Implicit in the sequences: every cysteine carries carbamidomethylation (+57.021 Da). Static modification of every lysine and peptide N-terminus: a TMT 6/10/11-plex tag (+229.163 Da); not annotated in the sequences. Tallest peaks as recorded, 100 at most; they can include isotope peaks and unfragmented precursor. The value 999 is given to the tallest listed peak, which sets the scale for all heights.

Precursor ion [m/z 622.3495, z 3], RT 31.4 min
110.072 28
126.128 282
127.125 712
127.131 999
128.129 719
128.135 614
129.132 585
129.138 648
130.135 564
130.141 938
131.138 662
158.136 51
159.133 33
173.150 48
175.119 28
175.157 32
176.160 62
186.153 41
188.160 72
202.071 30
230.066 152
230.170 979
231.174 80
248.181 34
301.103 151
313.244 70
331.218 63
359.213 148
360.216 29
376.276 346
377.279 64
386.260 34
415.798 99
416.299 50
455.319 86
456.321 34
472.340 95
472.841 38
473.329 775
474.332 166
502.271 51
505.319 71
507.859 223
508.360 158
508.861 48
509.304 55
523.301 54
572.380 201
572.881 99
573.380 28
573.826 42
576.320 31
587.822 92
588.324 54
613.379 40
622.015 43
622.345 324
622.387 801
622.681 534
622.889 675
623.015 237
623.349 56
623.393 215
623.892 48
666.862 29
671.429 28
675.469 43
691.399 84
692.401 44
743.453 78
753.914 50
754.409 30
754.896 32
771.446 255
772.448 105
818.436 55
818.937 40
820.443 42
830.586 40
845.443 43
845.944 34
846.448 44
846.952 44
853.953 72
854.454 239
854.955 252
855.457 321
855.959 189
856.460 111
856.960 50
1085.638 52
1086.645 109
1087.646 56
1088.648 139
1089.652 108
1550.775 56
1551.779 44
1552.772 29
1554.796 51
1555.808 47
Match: EE(+14.02)GKEEWEK, 90%
Intensity explained: 57%
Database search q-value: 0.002
Species: Mus musculus
Order not shown by the fragments: G3-E5
Peak labels: 126.128 (tag reporter), 127.125 (tag reporter), 127.131 (tag reporter), 128.129 (tag reporter), 128.135 (tag reporter), 129.132 (tag reporter), 129.138 (tag reporter), 130.135 (tag reporter), 130.141 (tag reporter), 131.138 (tag reporter), 230.170 (tag ion), 231.174 (tag ion isotope), 331.218 (a1), 359.213 (b1), 360.216 (b1 isotope), 376.276 (y1), 377.279 (y1 isotope), 502.271 (b2), 505.319 (y2), 523.301 (b5++), 587.822 (b6++), 588.324 (b6++ isotope), 622.345 (p+++), 622.681 (p+++ isotope), 623.015 (p+++ 2nd isotope), 623.349 (p+++ 3rd isotope), 691.399 (y3), 692.401 (y3 isotope), 753.914 (y8++), 754.409 (y8++ isotope), 820.443 (y4)

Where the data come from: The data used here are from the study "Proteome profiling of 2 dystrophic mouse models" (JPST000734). The sample derives from Mus musculus. Experimental condition: strain: C57BL/6 background; material: tibialis anterior muscle; health: mixed: healthy and Duchenne muscular dystrophy models; time: 16 weeks of age; multiplexed genotypes: wild type, mdx, mdx52 (3 mice each); fraction: IEF fraction 52. The sample was digested using trypsin. How were the spectra acquired? On Q Exactive, using HCD.